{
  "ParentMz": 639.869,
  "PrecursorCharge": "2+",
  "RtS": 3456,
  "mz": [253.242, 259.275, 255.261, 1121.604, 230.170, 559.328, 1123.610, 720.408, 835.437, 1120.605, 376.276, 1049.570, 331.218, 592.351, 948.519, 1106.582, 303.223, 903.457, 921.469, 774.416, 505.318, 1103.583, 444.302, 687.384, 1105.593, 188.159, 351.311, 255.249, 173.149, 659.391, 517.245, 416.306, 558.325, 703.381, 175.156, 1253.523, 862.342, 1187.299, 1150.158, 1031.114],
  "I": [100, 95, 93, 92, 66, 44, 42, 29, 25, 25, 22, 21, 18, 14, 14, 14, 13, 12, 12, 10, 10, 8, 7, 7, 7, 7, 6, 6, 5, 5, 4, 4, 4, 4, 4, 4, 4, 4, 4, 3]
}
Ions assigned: 376.28 y1 +K[TMT6plex], 505.32 y2 +E, 592.35 y3 +S, 720.41 y4 +Q, 835.44 y5 +D, 948.52 y6 +I, 331.22 b1 +[TMT6plex]-T, 444.30 b2 +I, 559.33 b3 +D, 687.38 b4 +Q, 774.42 b5 +S, 903.46 b6 +E, 703.38 y4-NH3, 303.22 a1, 416.31 a2, 659.39 a4, 230.17 tag ion
Sequence: [TMT6plex]-TIDQSEK[TMT6plex], secure
Chemical formula: C49[13C]8H97N11[15N]2O19 | Explained intensity: 35% | Bonds covered: 6 of 6 | Observed mass: 1277.723 Da | Order not fixed by the main ion series: none

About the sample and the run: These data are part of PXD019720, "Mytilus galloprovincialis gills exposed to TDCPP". Biological source: Mytilus galloprovincialis. Sample conditions: run type: fraction series; material: gills; mixed conditions: control, solvent control (acetone) and TDCPP 10 µg/L at 7 and 28 days; extract: high pH reversed-phase peptide fraction; fraction: fraction 2. Protease for the digest: trypsin. Spectra were acquired on LTQ Orbitrap Elite.